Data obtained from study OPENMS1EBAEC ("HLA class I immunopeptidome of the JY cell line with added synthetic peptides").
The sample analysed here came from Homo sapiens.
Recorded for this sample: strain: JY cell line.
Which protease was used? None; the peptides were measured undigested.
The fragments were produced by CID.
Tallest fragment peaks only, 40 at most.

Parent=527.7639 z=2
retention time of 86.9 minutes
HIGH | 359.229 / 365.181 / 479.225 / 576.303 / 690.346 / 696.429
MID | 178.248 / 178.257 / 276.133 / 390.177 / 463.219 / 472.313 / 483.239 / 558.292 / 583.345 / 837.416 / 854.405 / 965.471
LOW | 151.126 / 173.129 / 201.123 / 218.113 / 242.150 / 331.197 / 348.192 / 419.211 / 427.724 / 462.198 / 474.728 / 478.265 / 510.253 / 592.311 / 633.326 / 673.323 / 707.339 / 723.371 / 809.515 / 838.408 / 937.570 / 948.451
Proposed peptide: SLFDLNFQA
P(correct): 0.99
Mods: none
Molecular formula: C49H71N11O15
Calculated monoisotopic mass: 1053.5131 Da
Share of listed intensity explained: 53%
Backbone bonds with an ion: 7 of 8
From protein: NAD(P)H dehydrogenase [quinone] 1 (NQO1, P15559)
Organism: Homo sapiens
Neutral mass: 1053.513 Da
Peak identities:
a2	173.13
b2	201.12
y2	218.11
int FQ	276.13
b3	348.19
y3	365.18
int NFQ	390.18
y4-NH3	462.20
b4	463.22
y4	479.23
b5-H2O	558.29
b5	576.30
y5	592.31
b6-NH3	673.32
b6	690.35
y6	707.34
b7	837.42
y7	854.41
b8-NH3	948.45
b8	965.47